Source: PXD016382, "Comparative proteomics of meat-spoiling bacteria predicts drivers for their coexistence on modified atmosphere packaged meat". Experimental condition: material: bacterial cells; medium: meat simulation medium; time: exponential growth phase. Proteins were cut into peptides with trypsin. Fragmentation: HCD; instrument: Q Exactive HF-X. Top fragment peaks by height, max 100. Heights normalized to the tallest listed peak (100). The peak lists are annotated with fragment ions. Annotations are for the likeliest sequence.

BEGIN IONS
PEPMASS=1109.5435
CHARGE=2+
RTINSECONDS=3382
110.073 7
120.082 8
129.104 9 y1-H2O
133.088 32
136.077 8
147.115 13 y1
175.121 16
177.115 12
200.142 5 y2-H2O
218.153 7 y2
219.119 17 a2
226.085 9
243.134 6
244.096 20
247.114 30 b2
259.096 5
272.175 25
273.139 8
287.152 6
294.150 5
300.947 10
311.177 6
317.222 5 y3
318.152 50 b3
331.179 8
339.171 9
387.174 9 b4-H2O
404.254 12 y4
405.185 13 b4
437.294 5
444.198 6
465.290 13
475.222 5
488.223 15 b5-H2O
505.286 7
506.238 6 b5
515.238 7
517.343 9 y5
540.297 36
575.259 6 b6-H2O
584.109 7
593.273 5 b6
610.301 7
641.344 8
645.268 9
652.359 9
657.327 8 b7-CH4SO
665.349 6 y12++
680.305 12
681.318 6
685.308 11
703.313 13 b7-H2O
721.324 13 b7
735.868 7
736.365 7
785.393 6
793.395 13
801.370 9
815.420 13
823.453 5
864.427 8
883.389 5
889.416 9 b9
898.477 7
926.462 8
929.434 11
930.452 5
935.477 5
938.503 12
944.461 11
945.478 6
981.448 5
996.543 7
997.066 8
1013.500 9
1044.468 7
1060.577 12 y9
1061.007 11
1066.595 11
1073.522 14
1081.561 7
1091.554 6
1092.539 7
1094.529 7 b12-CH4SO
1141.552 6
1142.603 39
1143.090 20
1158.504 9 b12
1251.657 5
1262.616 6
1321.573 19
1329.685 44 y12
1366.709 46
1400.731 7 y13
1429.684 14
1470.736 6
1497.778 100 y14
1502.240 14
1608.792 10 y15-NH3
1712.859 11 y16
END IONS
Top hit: M[Oxidation]VASTSQPAPGDWEEVLSVAK - probable, 90%
Modified residues: oxidation on M1
Molecular formula: C96H152N24O34S
Calculated monoisotopic mass: 2217.0623 Da
Explained intensity: 38%
Observed mass: 2217.072 Da